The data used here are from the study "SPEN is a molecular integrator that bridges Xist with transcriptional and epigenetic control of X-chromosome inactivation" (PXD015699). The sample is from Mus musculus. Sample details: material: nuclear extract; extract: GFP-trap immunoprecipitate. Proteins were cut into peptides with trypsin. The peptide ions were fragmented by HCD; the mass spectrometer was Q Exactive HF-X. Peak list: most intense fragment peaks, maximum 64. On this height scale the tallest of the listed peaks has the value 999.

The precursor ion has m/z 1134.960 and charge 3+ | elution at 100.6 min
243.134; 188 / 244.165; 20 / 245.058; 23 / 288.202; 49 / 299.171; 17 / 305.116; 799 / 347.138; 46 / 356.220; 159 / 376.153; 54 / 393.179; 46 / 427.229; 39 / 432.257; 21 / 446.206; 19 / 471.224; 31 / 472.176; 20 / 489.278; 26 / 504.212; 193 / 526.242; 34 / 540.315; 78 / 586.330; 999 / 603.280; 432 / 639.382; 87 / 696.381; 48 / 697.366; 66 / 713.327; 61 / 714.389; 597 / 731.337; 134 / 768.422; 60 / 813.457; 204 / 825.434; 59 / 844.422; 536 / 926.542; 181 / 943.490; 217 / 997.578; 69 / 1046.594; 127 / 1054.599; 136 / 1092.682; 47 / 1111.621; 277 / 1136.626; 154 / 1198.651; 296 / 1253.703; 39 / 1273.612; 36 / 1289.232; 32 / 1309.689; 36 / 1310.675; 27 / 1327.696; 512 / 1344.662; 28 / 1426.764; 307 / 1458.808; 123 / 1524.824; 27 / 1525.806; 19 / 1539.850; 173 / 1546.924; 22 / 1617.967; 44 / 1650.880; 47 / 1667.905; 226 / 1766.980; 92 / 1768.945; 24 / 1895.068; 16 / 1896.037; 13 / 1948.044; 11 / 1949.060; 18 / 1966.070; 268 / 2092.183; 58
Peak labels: 243.134 = b2, 356.220 = b3, 1046.594 = y20^2, 1253.703 = y24^2, 1289.232 = y25^2, 1458.808 = y28^2, 2092.183 = y20
Call: IEIMPELADSLVPMEIKPGISLATVSAVLHTK
Confidence: toss-up
Other candidates: none in contention
Neutral mass: 3401.858 Da